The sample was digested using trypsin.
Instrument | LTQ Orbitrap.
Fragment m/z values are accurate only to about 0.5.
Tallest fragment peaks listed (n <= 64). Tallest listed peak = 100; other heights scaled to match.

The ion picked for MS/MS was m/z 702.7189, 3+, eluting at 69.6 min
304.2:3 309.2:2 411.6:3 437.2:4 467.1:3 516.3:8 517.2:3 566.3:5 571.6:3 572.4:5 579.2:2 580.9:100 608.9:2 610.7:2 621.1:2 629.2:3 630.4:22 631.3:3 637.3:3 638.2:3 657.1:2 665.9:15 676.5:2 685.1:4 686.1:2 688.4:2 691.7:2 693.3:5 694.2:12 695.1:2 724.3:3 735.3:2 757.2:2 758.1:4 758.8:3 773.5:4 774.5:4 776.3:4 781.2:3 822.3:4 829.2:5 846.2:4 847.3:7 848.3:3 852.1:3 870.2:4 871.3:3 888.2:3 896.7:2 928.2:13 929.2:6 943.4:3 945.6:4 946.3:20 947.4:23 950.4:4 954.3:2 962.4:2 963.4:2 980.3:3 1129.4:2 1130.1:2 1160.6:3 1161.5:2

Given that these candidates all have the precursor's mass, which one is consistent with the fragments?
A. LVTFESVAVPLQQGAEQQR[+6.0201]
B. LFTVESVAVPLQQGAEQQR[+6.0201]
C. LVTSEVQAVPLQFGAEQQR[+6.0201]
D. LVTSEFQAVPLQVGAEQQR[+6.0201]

Option A. Count the b and y ions that match: 18 for A, 16 for B, 9 for C and 7 for D.

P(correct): 99%
Assigned peaks:
309.2 y2+
411.6 y7++
437.2 y3+
566.3 y4+
580.9 y10++
630.4 y11++
637.3 y5+
665.9 y12++
694.2 y6+
695.1 y6+ M+1
735.3 b14++
776.3 b7+
822.3 y7+
847.3 b8+
848.3 b8+ M+1
946.3 b9+
947.4 y17++
950.4 y8+
963.4 b18++
1160.6 y10+
1161.5 y10+ M+1